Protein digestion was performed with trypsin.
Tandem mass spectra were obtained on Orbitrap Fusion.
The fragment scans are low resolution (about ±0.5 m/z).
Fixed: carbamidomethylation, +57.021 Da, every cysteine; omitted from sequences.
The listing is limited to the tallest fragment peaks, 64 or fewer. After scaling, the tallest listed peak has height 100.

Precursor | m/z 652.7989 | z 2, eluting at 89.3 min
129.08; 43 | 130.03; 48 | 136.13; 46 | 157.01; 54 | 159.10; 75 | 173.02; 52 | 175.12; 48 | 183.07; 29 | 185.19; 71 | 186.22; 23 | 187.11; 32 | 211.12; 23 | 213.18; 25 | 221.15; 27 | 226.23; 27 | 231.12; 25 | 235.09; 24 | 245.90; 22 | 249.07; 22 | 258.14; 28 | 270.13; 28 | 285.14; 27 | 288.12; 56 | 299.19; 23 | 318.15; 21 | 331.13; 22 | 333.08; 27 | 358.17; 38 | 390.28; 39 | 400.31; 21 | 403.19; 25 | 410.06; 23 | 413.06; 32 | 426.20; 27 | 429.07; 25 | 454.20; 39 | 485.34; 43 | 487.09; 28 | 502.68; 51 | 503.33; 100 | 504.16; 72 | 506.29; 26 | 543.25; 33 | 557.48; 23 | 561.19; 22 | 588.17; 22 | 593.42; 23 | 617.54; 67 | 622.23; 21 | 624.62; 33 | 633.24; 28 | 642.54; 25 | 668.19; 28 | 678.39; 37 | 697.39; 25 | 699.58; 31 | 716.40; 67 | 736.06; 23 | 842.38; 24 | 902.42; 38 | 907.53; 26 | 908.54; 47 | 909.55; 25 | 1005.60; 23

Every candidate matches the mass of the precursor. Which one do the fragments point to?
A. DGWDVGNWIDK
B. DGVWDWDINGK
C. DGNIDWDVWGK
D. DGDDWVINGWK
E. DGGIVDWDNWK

DGDDWVINGWK, candidate D. Matched b and y ion counts: 2 for A, 2 for B, 3 for C, 9 for D and 3 for E.

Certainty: 99%
Matched peaks: y2 at 333.08 | y3 at 390.28 | y5 at 617.54 | y6 at 716.40 | y7 at 902.42 | b2 at 173.02 | b3 at 288.12 | b4 at 403.19 | y1-H2O at 129.08 | b3-H2O at 270.13 | imm(W) at 159.10